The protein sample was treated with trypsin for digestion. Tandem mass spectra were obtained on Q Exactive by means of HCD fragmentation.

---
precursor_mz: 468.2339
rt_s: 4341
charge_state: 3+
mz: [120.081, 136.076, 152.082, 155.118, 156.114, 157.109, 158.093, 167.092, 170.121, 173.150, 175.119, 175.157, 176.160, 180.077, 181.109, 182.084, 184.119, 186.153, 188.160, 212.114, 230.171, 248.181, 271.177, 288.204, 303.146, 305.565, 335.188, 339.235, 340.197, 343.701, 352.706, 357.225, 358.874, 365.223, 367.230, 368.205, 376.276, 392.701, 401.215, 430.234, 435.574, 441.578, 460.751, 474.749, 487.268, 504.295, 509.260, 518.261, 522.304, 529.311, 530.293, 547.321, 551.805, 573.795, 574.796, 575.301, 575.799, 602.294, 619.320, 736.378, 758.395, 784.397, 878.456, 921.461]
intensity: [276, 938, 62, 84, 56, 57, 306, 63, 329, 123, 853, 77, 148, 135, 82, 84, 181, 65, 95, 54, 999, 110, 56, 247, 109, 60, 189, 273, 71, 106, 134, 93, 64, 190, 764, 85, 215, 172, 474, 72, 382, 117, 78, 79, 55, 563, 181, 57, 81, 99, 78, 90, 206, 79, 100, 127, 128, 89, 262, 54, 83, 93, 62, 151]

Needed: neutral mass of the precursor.
The value is 1401.680 Da, the product of (m/z − 1.00728) and 3.

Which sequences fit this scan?
[TMT6plex]-HYRDFS[Phospho]LR - confident

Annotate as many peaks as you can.
230.171 → tag ion
136.076 → Y immonium
175.119 → y1
367.230 → b1
504.295 → y4-H3PO4
401.215 → b4²⁺
435.574 → precursor-H3PO4³⁺
158.093 → y1-NH3
120.081 → F immonium
339.235 → a1
619.320 → y5-H3PO4
288.204 → y2
335.188 → b3-NH3²⁺
184.119 → b1²⁺
509.260 → b6-H3PO4²⁺
392.701 → b4-NH3²⁺
343.701 → b3²⁺
357.225 → y3-H3PO4
784.397 → b4-NH3
474.749 → b5²⁺
530.293 → b2
157.109 → y1-H2O
271.177 → y2-NH3